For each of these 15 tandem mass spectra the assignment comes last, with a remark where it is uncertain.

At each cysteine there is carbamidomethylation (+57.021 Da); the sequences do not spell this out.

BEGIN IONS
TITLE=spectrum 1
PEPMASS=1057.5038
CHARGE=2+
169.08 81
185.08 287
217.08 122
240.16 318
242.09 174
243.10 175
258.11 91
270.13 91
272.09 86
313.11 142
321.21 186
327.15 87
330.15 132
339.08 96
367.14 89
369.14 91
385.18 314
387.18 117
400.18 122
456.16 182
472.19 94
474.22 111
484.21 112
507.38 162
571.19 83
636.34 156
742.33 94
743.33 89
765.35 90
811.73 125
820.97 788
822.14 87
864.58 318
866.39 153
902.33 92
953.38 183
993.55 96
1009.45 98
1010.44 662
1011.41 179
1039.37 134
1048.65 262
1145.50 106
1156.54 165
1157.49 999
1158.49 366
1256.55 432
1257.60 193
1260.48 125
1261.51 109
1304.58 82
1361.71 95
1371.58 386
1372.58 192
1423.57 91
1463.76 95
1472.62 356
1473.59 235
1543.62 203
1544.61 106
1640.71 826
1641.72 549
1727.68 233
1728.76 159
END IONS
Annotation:
  185.08 y1
  240.16 b3-18
  258.11 b3
  321.21 y2
  369.14 b4-18
  387.18 b4
  456.16 b5-18
  474.22 b5
  507.38 y4
  571.19 b6
  636.34 y5
  743.33 b8
  765.35 y6
  820.97 y15^2
  864.58 y16^2
  866.39 y7
  953.38 y8
  1010.44 y9
  1011.41 y9 iso1
  1048.65 prec-18^2
  1157.49 y10
  1158.49 y10 iso1
  1256.55 y11
  1257.60 y11 iso1
  1371.58 y12
  1372.58 y12 iso1
  1472.62 y13
  1473.59 y13 iso1
  1543.62 y14
  1544.61 y14 iso1
  1640.71 y15
  1641.72 y15 iso1
  1727.68 y16
  1728.76 y16 iso1
Assignment: GSLESPATDVFGSTEEGEK[Label:13C(6)15N(2)]R[Label:13C(6)15N(4)] [0.99]
Mods: a heavy SILAC label on K19 and a heavy SILAC label on R20; Calculated mass: 2112.9930 Da; Mass error: +0.0 ppm; From protein: 26S proteasome non-ATPase regulatory subunit 12 (PSMD12, O00232); Residues: 331-350; Precursor neutral mass: 2112.993 Da

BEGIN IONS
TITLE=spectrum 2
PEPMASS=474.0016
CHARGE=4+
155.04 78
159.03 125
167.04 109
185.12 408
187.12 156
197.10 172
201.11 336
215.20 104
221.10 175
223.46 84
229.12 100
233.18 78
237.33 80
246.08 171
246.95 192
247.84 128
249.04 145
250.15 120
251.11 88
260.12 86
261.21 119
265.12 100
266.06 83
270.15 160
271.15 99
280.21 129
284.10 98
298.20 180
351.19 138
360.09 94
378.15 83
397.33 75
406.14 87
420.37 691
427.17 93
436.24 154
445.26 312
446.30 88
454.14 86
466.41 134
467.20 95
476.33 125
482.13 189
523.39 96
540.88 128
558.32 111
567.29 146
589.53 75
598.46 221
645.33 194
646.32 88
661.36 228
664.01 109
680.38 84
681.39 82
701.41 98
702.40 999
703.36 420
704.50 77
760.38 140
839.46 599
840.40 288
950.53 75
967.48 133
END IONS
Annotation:
  185.12 y1
  233.18 b2-17
  284.10 b5^2
  298.20 y2
  420.37 y7^2
  436.24 b4
  445.26 y3
  446.30 y3 iso1
  540.88 y9^2
  558.32 y4
  567.29 b5
  589.53 y10-18^2
  598.46 y10^2
  645.33 y5
  646.32 y5 iso1
  664.01 y11^2
  702.40 y6
  703.36 y6 iso1
  839.46 y7
  840.40 y7 iso1
  950.53 y8-17
  967.48 y8
Assignment: LK[Label:13C(6)15N(2)]GEMMDLQHGSLFLR[Label:13C(6)15N(4)] [0.99]
Mods: a heavy SILAC label on K2 and a heavy SILAC label on R16; Calculated mass: 1891.9767 Da; Mass error: +0.3 ppm; From protein: L-lactate dehydrogenase A chain (LDHA, P00338); Residues: 58-73; Precursor neutral mass: 1891.977 Da

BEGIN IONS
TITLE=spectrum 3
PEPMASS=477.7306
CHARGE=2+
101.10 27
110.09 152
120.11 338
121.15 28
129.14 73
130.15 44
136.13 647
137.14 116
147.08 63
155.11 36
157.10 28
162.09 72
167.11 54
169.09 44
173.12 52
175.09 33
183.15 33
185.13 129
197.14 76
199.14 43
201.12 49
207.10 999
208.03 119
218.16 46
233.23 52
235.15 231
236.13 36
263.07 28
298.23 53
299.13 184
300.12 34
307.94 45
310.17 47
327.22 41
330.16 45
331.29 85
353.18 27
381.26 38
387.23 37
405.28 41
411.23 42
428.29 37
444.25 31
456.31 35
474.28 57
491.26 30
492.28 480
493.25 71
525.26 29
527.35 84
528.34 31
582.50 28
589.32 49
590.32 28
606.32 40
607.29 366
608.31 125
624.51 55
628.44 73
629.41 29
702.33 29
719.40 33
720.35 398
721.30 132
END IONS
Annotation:
  136.13 imm Y
  157.10 y1-18
  175.09 y1
  207.10 a2
  235.15 b2
  330.16 b3-18
  387.23 y3-18
  405.28 y3
  474.28 y4-18
  492.28 y4
  493.25 y4 iso1
  589.32 y5-18
  607.29 y5
  608.31 y5 iso1
  702.33 y6-18
  720.35 y6
  721.30 y6 iso1
Assignment: AYLDSTER [0.65]; SFLDSGYR[Label:13C(6)15N(4)] [0.25]
Precursor neutral mass: 953.447 Da

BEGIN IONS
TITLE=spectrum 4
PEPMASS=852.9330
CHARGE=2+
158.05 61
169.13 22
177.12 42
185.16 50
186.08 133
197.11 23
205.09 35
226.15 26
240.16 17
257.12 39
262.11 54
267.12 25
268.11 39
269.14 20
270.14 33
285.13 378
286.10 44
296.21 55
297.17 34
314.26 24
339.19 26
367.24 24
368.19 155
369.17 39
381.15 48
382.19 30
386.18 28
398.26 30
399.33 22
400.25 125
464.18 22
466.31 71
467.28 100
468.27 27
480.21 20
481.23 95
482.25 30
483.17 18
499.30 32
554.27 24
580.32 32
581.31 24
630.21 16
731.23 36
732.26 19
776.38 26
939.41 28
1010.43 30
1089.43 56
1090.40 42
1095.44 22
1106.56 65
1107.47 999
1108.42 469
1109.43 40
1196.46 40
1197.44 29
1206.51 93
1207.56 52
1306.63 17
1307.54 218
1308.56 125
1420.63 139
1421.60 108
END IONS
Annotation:
  158.05 a2
  169.13 b2-17
  185.16 y1
  186.08 b2
  257.12 a3
  267.12 b3-18
  268.11 b3-17
  285.13 b3
  296.21 y2-17
  381.15 b4-17
  398.26 b4
  400.25 y3
  481.23 b5-18
  499.30 b5
  554.27 y9^2
  580.32 b6-18
  776.38 y6
  939.41 y7
  1010.43 y8
  1089.43 y9-18
  1107.47 y9
  1108.42 y9 iso1
  1206.51 y10
  1207.56 y10 iso1
  1307.54 y11
  1308.56 y11 iso1
  1420.63 y12
  1421.60 y12 iso1
Assignment: NAVITVPAYFNDSQR[Label:13C(6)15N(4)] [0.99]
Mods: a heavy SILAC label on R15; Calculated mass: 1703.8507 Da; Mass error: +0.5 ppm; Precursor neutral mass: 1703.851 Da

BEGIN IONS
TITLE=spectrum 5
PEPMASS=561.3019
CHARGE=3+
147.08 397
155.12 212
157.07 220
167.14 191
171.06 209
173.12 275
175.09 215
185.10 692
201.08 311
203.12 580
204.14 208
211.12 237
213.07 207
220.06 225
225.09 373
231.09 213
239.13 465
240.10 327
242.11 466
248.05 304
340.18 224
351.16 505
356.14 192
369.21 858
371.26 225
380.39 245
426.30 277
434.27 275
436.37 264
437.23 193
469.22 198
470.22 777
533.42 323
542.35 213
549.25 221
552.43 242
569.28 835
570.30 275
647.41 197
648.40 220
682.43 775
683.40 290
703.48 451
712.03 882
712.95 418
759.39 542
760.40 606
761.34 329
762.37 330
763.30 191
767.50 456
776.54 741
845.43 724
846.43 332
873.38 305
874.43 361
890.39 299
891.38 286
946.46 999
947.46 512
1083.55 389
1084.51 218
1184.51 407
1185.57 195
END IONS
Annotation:
  167.14 y1-18
  185.10 y1
  225.09 b2-17
  242.11 b2
  369.21 y3
  470.22 y4
  542.35 y9^2
  569.28 y5
  570.30 y5 iso1
  682.43 y6
  683.40 y6 iso1
  845.43 y7
  846.43 y7 iso1
  946.46 y8
  947.46 y8 iso1
  1083.55 y9
  1084.51 y9 iso1
  1184.51 y10
  1185.57 y10 iso1
Assignment: IQQQTHTYIVTPSR[Label:13C(6)15N(4)] [0.99]
Mods: a heavy SILAC label on R14; Calculated mass: 1680.8823 Da; Mass error: +0.9 ppm; Precursor neutral mass: 1680.884 Da

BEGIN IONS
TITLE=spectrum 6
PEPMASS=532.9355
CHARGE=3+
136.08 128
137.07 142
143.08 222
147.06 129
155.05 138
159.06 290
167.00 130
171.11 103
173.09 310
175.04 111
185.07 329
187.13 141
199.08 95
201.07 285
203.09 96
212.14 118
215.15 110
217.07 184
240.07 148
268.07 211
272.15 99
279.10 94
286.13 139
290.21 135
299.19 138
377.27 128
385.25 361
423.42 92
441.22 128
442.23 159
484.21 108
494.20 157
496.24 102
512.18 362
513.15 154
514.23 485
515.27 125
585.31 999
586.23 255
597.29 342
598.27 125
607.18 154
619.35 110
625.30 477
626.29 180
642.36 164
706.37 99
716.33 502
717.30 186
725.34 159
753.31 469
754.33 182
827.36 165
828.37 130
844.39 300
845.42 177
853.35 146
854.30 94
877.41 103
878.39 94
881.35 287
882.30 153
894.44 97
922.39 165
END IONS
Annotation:
  185.07 y1
  268.07 a2 or y2-18
  279.10 b2-17
  286.13 y2
  377.27 b6^2
  385.25 y3
  441.22 b7^2
  494.20 b4-18
  496.24 y4-18
  512.18 b4
  513.15 b4 iso1
  514.23 y4
  515.27 y4 iso1
  585.31 y5
  586.23 y5 iso1
  597.29 a5
  625.30 b5
  626.29 b5 iso1
  716.33 y6
  717.30 y6 iso1
  753.31 b6
  754.33 b6 iso1
  844.39 y7
  845.42 y7 iso1
  881.35 b7
  882.30 b7 iso1
Assignment: ER[Label:13C(6)15N(4)]ESLQQMAEVTR[Label:13C(6)15N(4)] [0.99]
Mods: a heavy SILAC label on R2 and a heavy SILAC label on R13; Calculated mass: 1595.7840 Da; Mass error: +0.4 ppm; From protein: Glucosidase 2 subunit beta (PRKCSH, P14314); Residues: 123-135; Precursor neutral mass: 1595.785 Da

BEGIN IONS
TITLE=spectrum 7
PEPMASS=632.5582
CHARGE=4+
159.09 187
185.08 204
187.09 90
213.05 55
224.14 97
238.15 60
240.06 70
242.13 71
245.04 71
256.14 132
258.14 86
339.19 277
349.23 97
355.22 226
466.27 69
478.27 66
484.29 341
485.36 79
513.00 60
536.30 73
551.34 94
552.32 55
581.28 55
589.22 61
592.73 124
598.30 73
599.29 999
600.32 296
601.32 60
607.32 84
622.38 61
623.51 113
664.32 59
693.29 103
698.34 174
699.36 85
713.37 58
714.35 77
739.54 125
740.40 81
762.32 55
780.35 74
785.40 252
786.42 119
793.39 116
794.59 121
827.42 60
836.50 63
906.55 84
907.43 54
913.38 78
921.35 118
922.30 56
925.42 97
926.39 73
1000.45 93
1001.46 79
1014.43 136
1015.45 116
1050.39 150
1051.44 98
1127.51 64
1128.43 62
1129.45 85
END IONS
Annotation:
  185.08 y1
  224.14 b2
  238.15 y2-18
  256.14 y2
  355.22 y3
  466.27 y4-18
  484.29 y4
  485.36 y4 iso1
  536.30 b6
  581.28 y5-18
  589.22 b7-18
  599.29 y5
  600.32 y5 iso1
  607.32 b7
  664.32 b8
  698.34 y6
  699.36 y6 iso1
  739.54 y14^2
  785.40 y7
  786.42 y7 iso1
  793.39 b9
  827.42 b17-18^2
  836.50 b17^2
  906.55 b19-18^2
  913.38 y9
  921.35 b10
  922.30 b10 iso1
  1000.45 y10
  1050.39 b11
  1051.44 b11 iso1
  1127.51 b23-18^2
  1129.45 y11
Assignment: SK[Label:13C(6)15N(2)]GPSAAGEQEPDK[Label:13C(6)15N(2)]ESGASVDEVAR[Label:13C(6)15N(4)] [0.99]
Mods: a heavy SILAC label on K2, a heavy SILAC label on K14 and a heavy SILAC label on R25; Calculated mass: 2526.2044 Da; Mass error: -0.3 ppm; From protein: Methionine aminopeptidase 2 (METAP2, P50579); Residues: 45-69; Precursor neutral mass: 2526.204 Da

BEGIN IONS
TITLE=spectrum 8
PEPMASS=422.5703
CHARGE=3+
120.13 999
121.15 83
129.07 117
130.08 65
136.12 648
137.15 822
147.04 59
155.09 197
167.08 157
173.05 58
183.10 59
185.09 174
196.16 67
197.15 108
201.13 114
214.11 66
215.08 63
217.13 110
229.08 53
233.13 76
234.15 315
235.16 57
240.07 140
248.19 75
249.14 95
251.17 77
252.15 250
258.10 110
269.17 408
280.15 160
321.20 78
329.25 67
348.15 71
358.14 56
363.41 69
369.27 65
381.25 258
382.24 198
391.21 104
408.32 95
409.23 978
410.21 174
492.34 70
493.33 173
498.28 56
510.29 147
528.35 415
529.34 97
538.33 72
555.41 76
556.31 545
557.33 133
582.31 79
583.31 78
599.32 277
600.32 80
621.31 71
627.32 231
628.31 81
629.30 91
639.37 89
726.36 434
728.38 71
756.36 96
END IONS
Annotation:
  120.13 imm F
  137.15 y1-18
  155.09 y1
  251.17 y2-18
  252.15 a2 or y2-17
  269.17 y2
  280.15 b2
  381.25 a3
  382.24 y3
  391.21 b3-18
  409.23 b3
  410.21 b3 iso1
  492.34 y4-18
  510.29 y4
  528.35 a4
  538.33 b4-18
  556.31 b4 or b9^2
  621.31 y5-18
  627.32 b5
  628.31 b5 iso1
  639.37 y5
  756.36 b6
Assignment: R[Label:13C(6)15N(4)]IEFAEQINK[Label:13C(6)15N(2)] [0.99]
Mods: a heavy SILAC label on R1 and a heavy SILAC label on K10; Calculated mass: 1264.6895 Da; Mass error: -0.3 ppm; From protein: Pinin (PNN, Q9H307); Residues: 271-280; Precursor neutral mass: 1264.689 Da

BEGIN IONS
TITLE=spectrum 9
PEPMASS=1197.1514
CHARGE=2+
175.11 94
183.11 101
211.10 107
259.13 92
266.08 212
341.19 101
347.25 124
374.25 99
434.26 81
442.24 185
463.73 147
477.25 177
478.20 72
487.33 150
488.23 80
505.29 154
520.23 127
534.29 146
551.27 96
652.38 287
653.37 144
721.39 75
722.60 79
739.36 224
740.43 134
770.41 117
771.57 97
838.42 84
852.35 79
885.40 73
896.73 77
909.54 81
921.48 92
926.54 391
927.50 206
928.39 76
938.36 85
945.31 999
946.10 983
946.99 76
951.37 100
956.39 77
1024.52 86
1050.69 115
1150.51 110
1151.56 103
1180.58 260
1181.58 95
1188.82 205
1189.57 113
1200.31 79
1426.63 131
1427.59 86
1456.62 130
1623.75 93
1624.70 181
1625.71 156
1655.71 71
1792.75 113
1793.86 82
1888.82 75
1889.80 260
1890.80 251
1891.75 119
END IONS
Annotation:
  266.08 y2-18
  341.19 y3
  374.25 b4-18
  442.24 y4
  477.25 a5
  487.33 b5-18
  505.29 b5
  652.38 y6
  653.37 y6 iso1
  721.39 y7-18
  739.36 y7
  740.43 y7 iso1
  770.41 b8
  838.42 y8
  896.73 y17^2
  921.48 b10-17
  938.36 b10
  945.31 y18^2
  951.37 y9
  1150.51 b12
  1623.75 y15
  1888.82 y18
Assignment: ASK[Label:13C(6)15N(2)]PLPPAPAPDEYLVSPITGEK[Label:13C(6)15N(2)] [0.99]
Mods: a heavy SILAC label on K3 and a heavy SILAC label on K23; Calculated mass: 2392.2861 Da; Mass error: +0.9 ppm; From protein: Splicing factor 3A subunit 1 (SF3A1, Q15459); Residues: 397-419; Precursor neutral mass: 2392.288 Da

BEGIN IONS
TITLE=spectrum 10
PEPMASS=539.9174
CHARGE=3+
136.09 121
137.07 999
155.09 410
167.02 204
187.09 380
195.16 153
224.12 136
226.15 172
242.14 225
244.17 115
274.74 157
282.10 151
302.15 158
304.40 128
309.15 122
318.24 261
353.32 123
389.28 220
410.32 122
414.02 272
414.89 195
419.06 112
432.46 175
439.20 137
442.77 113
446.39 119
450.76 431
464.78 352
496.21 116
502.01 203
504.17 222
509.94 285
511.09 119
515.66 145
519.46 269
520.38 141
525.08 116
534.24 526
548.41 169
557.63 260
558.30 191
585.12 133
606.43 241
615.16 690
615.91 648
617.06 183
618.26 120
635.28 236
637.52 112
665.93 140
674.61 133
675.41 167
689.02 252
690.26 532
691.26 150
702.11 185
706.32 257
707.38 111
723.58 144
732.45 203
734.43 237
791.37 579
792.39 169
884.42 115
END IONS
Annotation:
  137.07 y1-18
  155.09 y1
  224.12 y2-18
  242.14 y2
  274.74 b4^2
  282.10 b2
  318.24 b5^2
  389.28 y3
  442.77 y8^2
  464.78 b8^2
  504.17 y4
  534.24 prec-18^3
  606.43 b11-18^2
  615.16 b11^2
  635.28 b5
  689.02 b12^2
  690.26 y6
  691.26 y6 iso1
  706.32 a6
  732.45 b13^2
  734.43 b6
  791.37 b7
  792.39 b7 iso1
  884.42 y8
Assignment: DR[Label:13C(6)15N(4)]HESVGHGEDFSK[Label:13C(6)15N(2)] [0.99]
Mods: a heavy SILAC label on R2 and a heavy SILAC label on K14; Calculated mass: 1616.7298 Da; Mass error: +0.3 ppm; From protein: Mediator of RNA polymerase II transcription subunit 1 (MED1, Q15648); Residues: 584-597; Precursor neutral mass: 1616.730 Da

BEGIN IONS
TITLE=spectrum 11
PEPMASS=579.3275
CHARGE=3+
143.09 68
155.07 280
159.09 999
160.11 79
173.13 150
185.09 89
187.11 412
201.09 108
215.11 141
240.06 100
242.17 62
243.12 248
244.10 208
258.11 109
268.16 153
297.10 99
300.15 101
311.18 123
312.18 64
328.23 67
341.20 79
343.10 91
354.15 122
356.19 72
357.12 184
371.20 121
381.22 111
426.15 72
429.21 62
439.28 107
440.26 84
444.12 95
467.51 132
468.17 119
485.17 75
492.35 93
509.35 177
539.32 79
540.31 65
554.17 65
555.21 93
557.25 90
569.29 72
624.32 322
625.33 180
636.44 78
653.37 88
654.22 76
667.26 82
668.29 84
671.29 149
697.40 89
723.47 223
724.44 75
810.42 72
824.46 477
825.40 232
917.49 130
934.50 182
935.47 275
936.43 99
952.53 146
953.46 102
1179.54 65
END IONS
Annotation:
  155.07 y1
  159.09 a2
  187.11 b2
  268.16 y2
  300.15 b3
  381.22 y3
  429.21 b4
  509.35 y4
  539.32 b5-18
  557.25 b5
  624.32 y5
  653.37 b7-18
  671.29 b7
  723.47 y6
  724.44 y6 iso1
  824.46 y7
  825.40 y7 iso1
  934.50 y8-18
  935.47 y8-17
  936.43 y8-17 iso1
  952.53 y8
  953.46 y8 iso1
  1179.54 y11
Assignment: SVIEQGGIQTVDQLIK[Label:13C(6)15N(2)] [0.99]
Mods: a heavy SILAC label on K16; Calculated mass: 1734.9607 Da; Mass error: -0.0 ppm; From protein: Programmed cell death 6-interacting protein (PDCD6IP, Q8WUM4); Residues: 423-438; Precursor neutral mass: 1734.961 Da

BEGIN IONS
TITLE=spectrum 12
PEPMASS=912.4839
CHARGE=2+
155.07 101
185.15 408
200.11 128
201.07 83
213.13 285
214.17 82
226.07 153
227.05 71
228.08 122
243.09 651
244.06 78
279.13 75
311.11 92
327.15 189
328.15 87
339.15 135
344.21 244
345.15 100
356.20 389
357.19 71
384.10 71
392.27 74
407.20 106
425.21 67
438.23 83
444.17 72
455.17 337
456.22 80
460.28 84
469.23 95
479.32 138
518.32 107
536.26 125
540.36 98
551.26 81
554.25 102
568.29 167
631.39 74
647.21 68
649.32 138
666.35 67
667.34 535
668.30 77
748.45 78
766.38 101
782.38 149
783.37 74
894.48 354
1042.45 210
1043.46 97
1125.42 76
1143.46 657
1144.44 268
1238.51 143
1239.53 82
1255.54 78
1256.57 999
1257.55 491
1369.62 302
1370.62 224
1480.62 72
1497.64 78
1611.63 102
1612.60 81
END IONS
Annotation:
  155.07 y1
  185.15 a2
  213.13 b2
  327.15 b3
  392.27 y3
  438.23 b4-17
  455.17 b4
  456.22 b4 iso1
  479.32 y4
  540.36 a5
  551.26 b5-17
  568.29 b5
  649.32 y6-18
  667.34 y6
  668.30 y6 iso1
  782.38 y7 or b7
  894.48 b8-17
  1042.45 y9
  1043.46 y9 iso1
  1125.42 y10-18
  1143.46 y10
  1144.44 y10 iso1
  1238.51 y11-18
  1256.57 y11
  1257.55 y11 iso1
  1369.62 y12
  1370.62 y12 iso1
  1480.62 y13-17
  1497.64 y13
  1611.63 y14
  1612.60 y14 iso1
Assignment: VINQILTEMDGMSTK[Label:13C(6)15N(2)]K[Label:13C(6)15N(2)] [0.99]
Mods: a heavy SILAC label on K15 and a heavy SILAC label on K16; Calculated mass: 1822.9504 Da; Mass error: +1.6 ppm; From protein: Transitional endoplasmic reticulum ATPase (VCP, P55072); Residues: 600-615; Precursor neutral mass: 1822.953 Da

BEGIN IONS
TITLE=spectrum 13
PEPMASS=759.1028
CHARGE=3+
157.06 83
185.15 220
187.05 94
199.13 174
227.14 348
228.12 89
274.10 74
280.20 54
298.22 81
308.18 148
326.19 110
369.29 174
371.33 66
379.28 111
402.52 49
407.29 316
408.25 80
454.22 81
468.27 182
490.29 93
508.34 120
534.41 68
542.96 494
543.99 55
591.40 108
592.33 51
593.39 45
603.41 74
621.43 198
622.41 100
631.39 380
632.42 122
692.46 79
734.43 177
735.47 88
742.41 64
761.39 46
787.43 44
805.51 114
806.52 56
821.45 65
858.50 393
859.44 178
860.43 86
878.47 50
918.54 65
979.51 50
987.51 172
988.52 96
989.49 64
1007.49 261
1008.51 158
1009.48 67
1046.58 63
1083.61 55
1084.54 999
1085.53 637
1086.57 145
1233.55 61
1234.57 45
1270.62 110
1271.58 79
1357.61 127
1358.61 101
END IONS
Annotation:
  157.06 a2
  185.15 y1 or b2
  280.20 y2-18
  298.22 y2
  369.29 y3
  379.28 b4
  468.27 y4
  542.96 y9^2
  591.40 b6
  592.33 b6 iso1
  631.39 y5
  632.42 y5 iso1
  692.46 b7
  742.41 y6-17
  787.43 b8-18
  805.51 b8
  806.52 b8 iso1
  858.50 y7
  859.44 y7 iso1
  918.54 b9
  987.51 y8
  988.52 y8 iso1
  1084.54 y9
  1085.53 y9 iso1
  1270.62 y11
  1271.58 y11 iso1
  1357.61 y12
  1358.61 y12 iso1
Assignment: LAPPLVTLLSGEPEVQYVALR[Label:13C(6)15N(4)] [0.99]
Mods: a heavy SILAC label on R21; Calculated mass: 2274.2863 Da; Mass error: +0.1 ppm; From protein: AP-2 complex subunit beta (AP2B1, P63010); Residues: 284-304; Precursor neutral mass: 2274.287 Da

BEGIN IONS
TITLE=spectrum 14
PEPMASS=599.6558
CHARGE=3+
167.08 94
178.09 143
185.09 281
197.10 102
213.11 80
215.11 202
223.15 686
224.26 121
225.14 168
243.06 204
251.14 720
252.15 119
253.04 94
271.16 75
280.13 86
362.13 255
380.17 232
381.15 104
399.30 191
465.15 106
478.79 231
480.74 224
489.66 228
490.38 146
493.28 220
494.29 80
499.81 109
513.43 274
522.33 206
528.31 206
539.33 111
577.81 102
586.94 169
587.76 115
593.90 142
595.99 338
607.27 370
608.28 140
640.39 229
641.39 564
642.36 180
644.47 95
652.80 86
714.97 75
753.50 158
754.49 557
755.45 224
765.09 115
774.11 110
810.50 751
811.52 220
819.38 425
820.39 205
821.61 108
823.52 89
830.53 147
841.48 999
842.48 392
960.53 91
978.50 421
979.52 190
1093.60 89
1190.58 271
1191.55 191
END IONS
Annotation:
  167.08 y1-18
  185.09 y1
  223.15 a2
  251.14 b2
  362.13 b3-18
  380.17 b3
  399.30 y3
  478.79 b8^2
  489.66 y8^2
  493.28 b4
  494.29 b4 iso1
  513.43 b9-18^2
  522.33 b9^2
  528.31 y4
  586.94 y10-18^2
  593.90 prec-18^3
  595.99 y10^2
  607.27 b5
  608.28 b5 iso1
  641.39 y5
  642.36 y5 iso1
  652.80 y11^2
  754.49 y6
  755.45 y6 iso1
  774.11 y13^2
  819.38 b7
  820.39 b7 iso1
  823.52 y7-18
  830.53 y14^2
  841.48 y7
  842.48 y7 iso1
  960.53 y8-18
  978.50 y8
  979.52 y8 iso1
  1093.60 y9
  1190.58 y10
  1191.55 y10 iso1
Assignment: HLEINPDHSIIETLR[Label:13C(6)15N(4)] [0.99]
Mods: a heavy SILAC label on R15; Calculated mass: 1795.9456 Da; Mass error: -0.0 ppm; From protein: Heat shock protein HSP 90-alpha (HSP90AA1, P07900); Residues: 633-647; Precursor neutral mass: 1795.946 Da

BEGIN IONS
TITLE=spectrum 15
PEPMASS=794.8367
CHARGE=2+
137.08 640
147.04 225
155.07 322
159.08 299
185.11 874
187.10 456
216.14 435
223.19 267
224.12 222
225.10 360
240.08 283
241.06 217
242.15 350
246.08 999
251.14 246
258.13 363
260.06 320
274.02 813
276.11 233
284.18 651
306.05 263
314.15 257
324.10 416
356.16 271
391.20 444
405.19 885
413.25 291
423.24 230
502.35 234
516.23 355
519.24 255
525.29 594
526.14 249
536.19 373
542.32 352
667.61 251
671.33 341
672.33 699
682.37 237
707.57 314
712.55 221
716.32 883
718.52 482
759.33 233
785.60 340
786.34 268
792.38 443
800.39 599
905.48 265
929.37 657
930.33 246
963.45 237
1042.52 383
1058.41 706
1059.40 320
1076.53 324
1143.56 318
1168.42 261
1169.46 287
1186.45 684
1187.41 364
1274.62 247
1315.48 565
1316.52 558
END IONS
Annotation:
  159.08 imm W
  185.11 y1
  246.08 a2
  274.02 b2
  284.18 y2
  413.25 y3
  542.32 y4
  671.33 y5
  785.60 prec-18^2
  800.39 y6
  929.37 y7
  930.33 y7 iso1
  1058.41 y8
  1059.40 y8 iso1
  1168.42 y9-18
  1169.46 y9-17
  1186.45 y9
  1187.41 y9 iso1
  1315.48 y10
  1316.52 y10 iso1
Assignment: SWEQEEEEEEVR[Label:13C(6)15N(4)] [0.99]
Mods: a heavy SILAC label on R12; Calculated mass: 1587.6564 Da; Mass error: +1.5 ppm; From protein: Apolipoprotein B receptor (APOBR, Q0VD83); Residues: 175-186; Precursor neutral mass: 1587.659 Da

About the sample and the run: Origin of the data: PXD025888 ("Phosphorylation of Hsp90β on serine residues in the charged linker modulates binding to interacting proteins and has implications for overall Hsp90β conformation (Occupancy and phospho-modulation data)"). Sample source (organism): Homo sapiens. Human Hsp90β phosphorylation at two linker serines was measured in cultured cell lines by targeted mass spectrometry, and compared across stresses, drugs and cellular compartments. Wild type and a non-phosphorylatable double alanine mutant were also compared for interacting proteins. Mass spectrometer: Orbitrap Fusion. Fragment masses are of low resolution, good to about 0.5 m/z.